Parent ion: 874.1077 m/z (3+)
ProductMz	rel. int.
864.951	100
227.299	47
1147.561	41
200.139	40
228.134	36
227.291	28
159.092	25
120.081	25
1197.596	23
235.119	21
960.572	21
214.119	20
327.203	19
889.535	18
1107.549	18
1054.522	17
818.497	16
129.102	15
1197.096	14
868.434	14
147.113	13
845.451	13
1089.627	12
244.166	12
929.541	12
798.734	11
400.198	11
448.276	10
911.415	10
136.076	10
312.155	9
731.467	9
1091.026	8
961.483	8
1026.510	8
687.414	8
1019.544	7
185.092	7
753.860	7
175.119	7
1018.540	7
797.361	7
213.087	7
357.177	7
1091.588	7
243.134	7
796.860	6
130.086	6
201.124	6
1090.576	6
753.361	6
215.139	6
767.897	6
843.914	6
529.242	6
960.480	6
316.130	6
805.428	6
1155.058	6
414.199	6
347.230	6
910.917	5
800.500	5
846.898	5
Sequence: NLVWNAGALHYSDEVEIIQGLTR + a sodium ion in place of a proton (+21.982 Da) (site open)
Match confidence: 0.40
Alternatives: something else [0.60]
Precursor neutral mass: 2619.301 Da
Fragment matches: y20^2+ at 1147.561 | a2 at 200.139 | b2 at 228.134 | imm. W at 159.092 | y21^2+ 13C at 1197.596 | b3 at 327.203 | y19^2+ at 1054.522 | y21^2+ at 1197.096 | prec-17^3+ at 868.434 | y8 at 929.541 | internal VWN at 400.198 | b16^2+ 13C at 911.415 | imm. Y at 136.076 | y6 at 687.414 | y1 at 175.119 | b14^2+ 13C at 797.361 | b14^2+ at 796.860 | b16^2+ at 910.917 | y7 at 800.500

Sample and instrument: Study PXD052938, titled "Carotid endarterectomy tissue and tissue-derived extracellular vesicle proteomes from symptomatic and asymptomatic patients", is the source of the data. This one is from Homo sapiens. The proteins underwent trypsin digestion. The fragmentation method was HCD, and the measurements were made on Orbitrap Exploris 480.